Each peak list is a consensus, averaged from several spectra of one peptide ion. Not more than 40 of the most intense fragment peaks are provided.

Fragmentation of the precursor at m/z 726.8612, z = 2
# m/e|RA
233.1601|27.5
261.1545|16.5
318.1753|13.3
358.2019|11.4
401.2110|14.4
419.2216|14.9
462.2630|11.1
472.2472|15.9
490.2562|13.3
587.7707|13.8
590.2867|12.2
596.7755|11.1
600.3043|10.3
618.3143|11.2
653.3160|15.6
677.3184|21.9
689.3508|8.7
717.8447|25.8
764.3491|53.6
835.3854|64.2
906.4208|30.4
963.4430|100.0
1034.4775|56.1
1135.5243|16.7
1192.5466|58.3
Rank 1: FIGTAGAASSTMNPK
How sure: almost certain
Modified residues: none
Theoretical neutral mass: 1451.7079 Da
Share of listed intensity explained: 100%
Bonds covered: 11 of 14
Ion assignments: {"a2": 233.1601, "b2": 261.1545, "b3": 318.1753, "y3": 358.2019, "b4-H2O": 401.2110, "b4": 419.2216, "a5": 462.2630, "b5-H2O": 472.2472, "b5": 490.2562, "y13-H2O++": 587.7707, "y5": 590.2867, "y13++": 596.7755, "b7-H2O": 600.3043, "b7": 618.3143, "y14++": 653.3160, "y6": 677.3184, "b8": 689.3508, "p-H2O++": 717.8447, "y7": 764.3491, "y8": 835.3854, "y9": 906.4208, "y10": 963.4430, "y11": 1034.4775, "y12": 1135.5243, "y13": 1192.5466}

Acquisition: Origin (species): Zea mays. The fragments were produced by CID.